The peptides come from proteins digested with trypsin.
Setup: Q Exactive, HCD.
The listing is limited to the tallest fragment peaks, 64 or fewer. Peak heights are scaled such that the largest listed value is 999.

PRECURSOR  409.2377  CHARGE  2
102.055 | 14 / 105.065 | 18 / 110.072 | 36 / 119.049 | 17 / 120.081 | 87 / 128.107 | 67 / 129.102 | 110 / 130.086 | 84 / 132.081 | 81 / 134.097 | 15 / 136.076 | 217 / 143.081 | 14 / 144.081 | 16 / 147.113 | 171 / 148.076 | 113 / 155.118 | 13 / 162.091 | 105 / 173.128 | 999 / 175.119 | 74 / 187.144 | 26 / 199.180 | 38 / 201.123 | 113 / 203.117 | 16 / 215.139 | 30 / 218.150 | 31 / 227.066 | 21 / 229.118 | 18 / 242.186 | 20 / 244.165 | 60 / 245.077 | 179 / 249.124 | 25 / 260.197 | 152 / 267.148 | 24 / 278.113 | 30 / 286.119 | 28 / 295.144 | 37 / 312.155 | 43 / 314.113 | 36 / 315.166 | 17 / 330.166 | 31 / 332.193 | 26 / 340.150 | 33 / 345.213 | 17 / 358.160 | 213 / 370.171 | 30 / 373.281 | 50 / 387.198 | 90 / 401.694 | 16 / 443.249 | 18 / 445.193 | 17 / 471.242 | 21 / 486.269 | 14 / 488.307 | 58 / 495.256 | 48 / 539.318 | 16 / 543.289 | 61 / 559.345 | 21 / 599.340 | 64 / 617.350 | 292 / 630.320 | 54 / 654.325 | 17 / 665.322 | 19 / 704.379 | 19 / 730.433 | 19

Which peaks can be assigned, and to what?
y1 +K at 147.113 | y2 +I at 260.197 | y3 +I at 373.281 | y4 +D at 488.307 | y5 +E at 617.350 | y6 +I at 730.433 | b2 +SI at 201.123 | b3 +E at 330.166 | b4 +D at 445.193 | y1-H2O at 129.102 | y1-NH3 at 130.086 | y2-H2O at 242.186 | y5-H2O at 599.340 | b3-H2O at 312.155 | a2 at 173.128 | int ED-H2O at 227.066 | int DI at 229.118 | int ED at 245.077 | int IED-H2O at 340.150 | int IED at 358.160 | int IEDI at 471.242 | imm E at 102.055

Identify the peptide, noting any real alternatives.
1. SIEDIIK, 99%

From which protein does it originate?
U3 small nucleolar ribonucleoprotein protein MPP10 (Dmel\CG13097, Q9VLK1), residues 404 to 410; number of other genes with the same peptide: 1.

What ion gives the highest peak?
m/z 173.128, ion a2, the first 2 residues (SI), charge 1+, minus CO.